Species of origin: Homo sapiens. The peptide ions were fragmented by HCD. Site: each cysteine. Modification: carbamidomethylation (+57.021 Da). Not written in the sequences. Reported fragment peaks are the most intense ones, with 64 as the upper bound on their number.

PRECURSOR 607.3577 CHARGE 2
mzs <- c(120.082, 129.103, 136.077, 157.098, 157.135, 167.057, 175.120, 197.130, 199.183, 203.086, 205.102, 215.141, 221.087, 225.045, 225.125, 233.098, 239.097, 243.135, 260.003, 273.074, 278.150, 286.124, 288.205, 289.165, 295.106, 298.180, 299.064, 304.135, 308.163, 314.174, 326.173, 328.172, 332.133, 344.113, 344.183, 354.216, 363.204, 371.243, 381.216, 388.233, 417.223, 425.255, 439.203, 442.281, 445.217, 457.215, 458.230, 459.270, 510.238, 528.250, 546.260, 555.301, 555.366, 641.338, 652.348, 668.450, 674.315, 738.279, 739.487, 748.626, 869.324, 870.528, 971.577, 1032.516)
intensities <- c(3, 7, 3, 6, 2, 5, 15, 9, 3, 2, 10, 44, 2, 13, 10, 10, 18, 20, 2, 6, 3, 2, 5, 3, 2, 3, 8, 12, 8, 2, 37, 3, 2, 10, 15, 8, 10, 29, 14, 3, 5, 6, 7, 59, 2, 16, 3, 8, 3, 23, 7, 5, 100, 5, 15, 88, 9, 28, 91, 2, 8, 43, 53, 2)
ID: ELTMAILAPVR, secure, 99%
Modified residues: none; Formula: C54H96N14O15S; Protein's organism: Homo sapiens; Observed mass: 1212.701 Da
Peaks accounted for:
| m/z | ion |
|---|---|
| 175.120 | y1 |
| 197.130 | internal PV |
| 203.086 | internal MA |
| 205.102 | internal TM-CO |
| 215.141 | a2 |
| 225.125 | b2-H2O |
| 233.098 | internal TM |
| 243.135 | b2 |
| 286.124 | internal TMA-H2O |
| 304.135 | internal TMA |
| 326.173 | b3-H2O |
| 344.183 | b3 |
| 354.216 | y3-NH3 |
| 371.243 | y3 |
| 417.223 | internal LTMA |
| 425.255 | y4-NH3 |
| 442.281 | y4 |
| 457.215 | b4-H2O |
| 528.250 | b5-H2O |
| 546.260 | b5 |
| 555.366 | y5 |
| 641.338 | b6-H2O |
| 668.450 | y6 |
| 739.487 | y7 |
| 870.528 | y8 |
| 971.577 | y9 |